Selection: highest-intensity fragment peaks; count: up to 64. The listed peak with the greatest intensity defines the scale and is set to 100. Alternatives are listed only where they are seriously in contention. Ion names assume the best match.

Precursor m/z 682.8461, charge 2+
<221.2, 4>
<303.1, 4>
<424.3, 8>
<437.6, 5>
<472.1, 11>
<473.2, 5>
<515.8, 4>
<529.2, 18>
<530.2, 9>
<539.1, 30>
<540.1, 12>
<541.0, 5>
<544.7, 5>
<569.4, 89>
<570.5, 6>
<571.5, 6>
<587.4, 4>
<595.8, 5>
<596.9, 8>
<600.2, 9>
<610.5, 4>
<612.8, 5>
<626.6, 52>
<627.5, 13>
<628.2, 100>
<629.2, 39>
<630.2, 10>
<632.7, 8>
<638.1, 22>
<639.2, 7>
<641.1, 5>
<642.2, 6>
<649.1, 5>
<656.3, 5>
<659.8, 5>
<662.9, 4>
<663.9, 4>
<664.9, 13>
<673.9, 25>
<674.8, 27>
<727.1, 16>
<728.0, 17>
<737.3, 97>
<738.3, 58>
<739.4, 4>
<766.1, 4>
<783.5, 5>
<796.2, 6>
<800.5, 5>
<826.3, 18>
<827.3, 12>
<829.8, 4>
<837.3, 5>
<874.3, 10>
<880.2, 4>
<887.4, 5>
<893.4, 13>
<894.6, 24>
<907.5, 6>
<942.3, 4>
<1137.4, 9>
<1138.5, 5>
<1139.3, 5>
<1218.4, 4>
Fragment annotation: {"424.3": "y3", "472.1": "b4", "529.2": "b5", "530.2": "b5 13C", "539.1": "y4", "540.1": "y4 13C", "569.4": "y10++", "600.2": "a6", "626.6": "y11++", "628.2": "b6", "629.2": "b6 13C", "638.1": "y5", "639.2": "y5 13C", "673.9": "precursor-H2O++", "674.8": "precursor-NH3++", "727.1": "b7", "737.3": "y6", "738.3": "y6 13C", "826.3": "b8", "827.3": "b8 13C", "893.4": "y8", "1137.4": "y10", "1138.5": "y10 13C", "1218.4": "b11"}
Peptide: [Acetyl]-ANPFGVVVDNYK 99%
Formula: C63H93N15O19
Monoisotopic mass: 1363.6772 Da
Bonds covered: 9 of 11
Measured neutral mass: 1363.678 Da

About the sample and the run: The digestion used trypsin. Fragmentation used: CID. Fragment tolerance: 0.5 m/z.